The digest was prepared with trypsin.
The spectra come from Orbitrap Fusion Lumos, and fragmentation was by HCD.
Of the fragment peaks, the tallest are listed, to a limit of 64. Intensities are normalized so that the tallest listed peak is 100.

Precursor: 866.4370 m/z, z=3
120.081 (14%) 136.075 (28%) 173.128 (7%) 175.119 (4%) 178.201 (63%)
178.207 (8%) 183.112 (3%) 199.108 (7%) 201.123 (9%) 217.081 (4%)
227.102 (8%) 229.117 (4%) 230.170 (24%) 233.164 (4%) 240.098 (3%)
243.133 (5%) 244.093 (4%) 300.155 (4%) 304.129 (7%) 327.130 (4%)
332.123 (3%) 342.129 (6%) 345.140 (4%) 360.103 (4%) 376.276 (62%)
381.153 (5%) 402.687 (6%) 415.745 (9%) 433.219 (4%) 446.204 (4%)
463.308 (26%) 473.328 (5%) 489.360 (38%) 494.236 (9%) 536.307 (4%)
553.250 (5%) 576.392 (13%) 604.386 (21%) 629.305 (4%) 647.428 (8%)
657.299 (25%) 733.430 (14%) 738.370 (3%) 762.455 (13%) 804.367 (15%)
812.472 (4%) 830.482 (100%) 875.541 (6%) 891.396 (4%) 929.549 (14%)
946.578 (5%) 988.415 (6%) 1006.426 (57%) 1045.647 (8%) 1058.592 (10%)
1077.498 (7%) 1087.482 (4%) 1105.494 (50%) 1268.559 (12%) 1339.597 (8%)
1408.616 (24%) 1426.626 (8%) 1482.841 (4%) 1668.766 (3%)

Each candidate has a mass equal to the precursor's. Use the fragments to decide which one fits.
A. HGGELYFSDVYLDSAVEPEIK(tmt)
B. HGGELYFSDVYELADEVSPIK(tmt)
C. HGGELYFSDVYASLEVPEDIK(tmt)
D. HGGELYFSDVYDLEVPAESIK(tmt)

Candidate C: HGGELYFSDVYASLEVPEDIK(tmt). How many b and y ions does each candidate match? 13 for A, 13 for B, 22 for C and 14 for D.

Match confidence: confident
Fragment matches:
mz,ion
376.28,y1
489.36,y2
604.39,y3
733.43,y4
830.48,y5
415.75,y5^2
929.55,y6
1058.59,y7
381.15,b4
494.24,b5
657.30,b6
804.37,b7
402.69,b7^2
891.40,b8
446.20,b8^2
1006.43,b9
1105.49,b10
553.25,b10^2
1268.56,b11
1339.60,b12
1426.63,b13
1668.77,b15
812.47,y5-H2O
988.42,b9-H2O
1087.48,b10-H2O
1408.62,b13-H2O
629.31,a6
1077.50,a10
173.13,int SL-CO
183.11,int SL-H2O
199.11,int PE-CO
201.12,int SL
227.10,int PE
229.12,int EV
243.13,int EL
244.09,int GGE
300.16,int GEL
342.13,int PED
120.08,Imm-F
136.08,Imm-Y
230.17,cleaved tag